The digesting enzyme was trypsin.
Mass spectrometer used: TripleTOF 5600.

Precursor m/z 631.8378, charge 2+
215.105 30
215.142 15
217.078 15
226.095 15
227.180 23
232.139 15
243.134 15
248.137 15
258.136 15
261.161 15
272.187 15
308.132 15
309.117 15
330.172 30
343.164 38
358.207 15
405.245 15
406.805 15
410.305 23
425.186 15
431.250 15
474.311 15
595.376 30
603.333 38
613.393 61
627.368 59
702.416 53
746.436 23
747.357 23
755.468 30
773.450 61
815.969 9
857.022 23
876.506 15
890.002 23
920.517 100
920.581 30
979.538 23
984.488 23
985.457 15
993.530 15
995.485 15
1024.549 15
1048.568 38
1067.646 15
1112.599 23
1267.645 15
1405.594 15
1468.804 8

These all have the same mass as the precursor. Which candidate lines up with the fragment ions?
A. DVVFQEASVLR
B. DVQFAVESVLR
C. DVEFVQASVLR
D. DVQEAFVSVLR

Answer B: DVQFAVESVLR. Matched ions (b and y): 3 for A, 7 for B, 3 for C and 5 for D.

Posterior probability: 99%
Matched peaks: 215.105 is b2, 343.164 is b3, 474.311 is y4, 702.416 is y6, 773.450 is y7, 920.517 is y8, 1048.568 is y9